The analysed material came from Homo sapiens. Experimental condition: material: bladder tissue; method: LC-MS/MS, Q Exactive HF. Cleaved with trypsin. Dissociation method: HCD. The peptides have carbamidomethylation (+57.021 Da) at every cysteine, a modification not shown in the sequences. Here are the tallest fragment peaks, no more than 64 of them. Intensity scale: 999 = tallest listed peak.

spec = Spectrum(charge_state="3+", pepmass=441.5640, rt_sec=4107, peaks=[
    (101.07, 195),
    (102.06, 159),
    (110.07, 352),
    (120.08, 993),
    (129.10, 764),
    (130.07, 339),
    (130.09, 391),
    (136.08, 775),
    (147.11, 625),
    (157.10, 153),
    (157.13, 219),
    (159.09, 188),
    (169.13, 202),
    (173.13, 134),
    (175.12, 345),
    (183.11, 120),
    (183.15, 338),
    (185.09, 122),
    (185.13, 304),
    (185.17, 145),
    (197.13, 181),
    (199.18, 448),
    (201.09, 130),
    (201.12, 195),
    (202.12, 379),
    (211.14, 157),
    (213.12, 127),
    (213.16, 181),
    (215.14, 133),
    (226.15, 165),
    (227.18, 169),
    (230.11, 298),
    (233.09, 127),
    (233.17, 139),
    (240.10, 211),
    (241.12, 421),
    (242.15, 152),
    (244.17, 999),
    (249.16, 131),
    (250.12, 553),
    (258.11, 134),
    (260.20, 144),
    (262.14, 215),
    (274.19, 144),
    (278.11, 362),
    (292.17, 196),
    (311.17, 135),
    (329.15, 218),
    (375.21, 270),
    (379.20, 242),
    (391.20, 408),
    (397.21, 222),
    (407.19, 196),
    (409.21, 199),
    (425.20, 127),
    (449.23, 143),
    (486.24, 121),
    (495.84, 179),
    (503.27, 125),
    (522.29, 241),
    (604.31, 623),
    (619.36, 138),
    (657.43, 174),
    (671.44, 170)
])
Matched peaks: 244.17 = y2+, 136.08 = immonium Y, 129.10 = y1-H2O+, 147.11 = y1+, 604.31 = y5+, 250.12 = a2+, 391.20 = b3+, 130.09 = y1-NH3+, 278.11 = b2+, 375.21 = y3+, 101.07 = immonium Q, 226.15 = y2-H2O+, 503.27 = y4+, 486.24 = y4-NH3+
Top candidate: NYIQSLTQMPK
Estimated confidence: 99%
Modifications: none
Chemical formula: C58H95N15O18S
Monoisotopic mass: 1321.6700 Da
Bonds covered: 7 of 10
Protein: Mitogen-activated protein kinase 14 (MAPK14, Q16539)
Position in protein: 257-267